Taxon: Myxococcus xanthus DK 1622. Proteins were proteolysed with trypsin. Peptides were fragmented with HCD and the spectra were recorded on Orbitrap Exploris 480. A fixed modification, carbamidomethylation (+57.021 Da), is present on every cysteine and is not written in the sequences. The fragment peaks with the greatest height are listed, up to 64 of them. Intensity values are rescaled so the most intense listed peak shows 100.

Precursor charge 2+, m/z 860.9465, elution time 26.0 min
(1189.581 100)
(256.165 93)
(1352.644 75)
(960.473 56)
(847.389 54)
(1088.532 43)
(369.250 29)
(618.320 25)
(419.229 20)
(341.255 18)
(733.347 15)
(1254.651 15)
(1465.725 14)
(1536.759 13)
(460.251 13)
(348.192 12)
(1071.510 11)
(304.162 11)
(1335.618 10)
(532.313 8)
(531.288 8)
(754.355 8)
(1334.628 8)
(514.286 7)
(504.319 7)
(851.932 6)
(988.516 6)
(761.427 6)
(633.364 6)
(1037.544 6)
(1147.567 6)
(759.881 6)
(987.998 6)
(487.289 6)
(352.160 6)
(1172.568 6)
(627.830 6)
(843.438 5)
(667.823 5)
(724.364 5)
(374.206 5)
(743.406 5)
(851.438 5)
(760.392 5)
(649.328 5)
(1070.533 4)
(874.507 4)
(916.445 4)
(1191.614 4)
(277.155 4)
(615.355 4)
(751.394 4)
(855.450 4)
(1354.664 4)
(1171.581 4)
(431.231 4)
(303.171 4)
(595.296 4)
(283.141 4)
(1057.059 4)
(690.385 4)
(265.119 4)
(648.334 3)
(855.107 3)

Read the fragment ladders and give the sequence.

Given a precursor m/z of 860.9465 and a charge of 2+, the neutral mass equals 1719.878 Da.

y ladder (C-terminus first), start = water + proton (19.018):
y2 304.162: +285.144 = a gap that fits E + R, or V + W (order open)
y? 460.251: +156.089 = a gap that fits R, or G + V (order open)
y? 531.288: +71.037 = A
y? 618.320: +87.032 = S
y? 733.347: +115.027 = D
y? 847.389: +114.042 = N
y? 960.473: +113.084 = L/I
y? 1088.532: +128.059 = Q
y? 1189.581: +101.049 = T
y? 1352.644: +163.063 = Y
y? 1465.725: +113.081 = L/I
y? 1536.759: +71.034 = A
How far from the last y ion to MH+? 184.13 = a gap that fits A + L/I (order open)

With a proton (1.007) as the starting point, the b ladder from the N-terminus reads:
b? 256.165: +255.158 = a gap that fits R + V (order open)
b? 369.250: +113.085 = L/I
b? 532.313: +163.063 = Y
b? 633.364: +101.051 = T
b? 874.507: +241.143 = a gap that fits L/I + Q (order open)

From these steps alone: [gap 184.13]ALYTQLNDSA[gap 156.089][gap 285.144]. Read L as L or I.

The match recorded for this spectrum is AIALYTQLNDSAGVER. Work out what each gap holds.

Gap 184.13 -> AI (184.121)
Gap 156.089 -> GV (156.090)
Gap 285.144 -> ER (285.144)
Peptide mass: 1719.879 Da (calculated).

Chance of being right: 0.99
Annotation: {"256.165": "b3", "265.119": "internal YT", "277.155": "internal LY", "304.162": "y2", "341.255": "a4", "348.192": "internal ALY", "369.250": "b4", "460.251": "y4", "504.319": "a5", "531.288": "y5", "532.313": "b5", "595.296": "y11²⁺", "615.355": "b6-H2O", "618.320": "y6", "633.364": "b6", "667.823": "y12-H2O²⁺", "724.364": "y13-H2O²⁺", "733.347": "y7", "743.406": "b7-H2O", "759.881": "y14-H2O²⁺", "847.389": "y8", "874.507": "b8", "960.473": "y9", "1071.510": "y10-NH3", "1088.532": "y10", "1189.581": "y11", "1334.628": "y12-H2O", "1335.618": "y12-NH3", "1352.644": "y12", "1465.725": "y13", "1536.759": "y14"}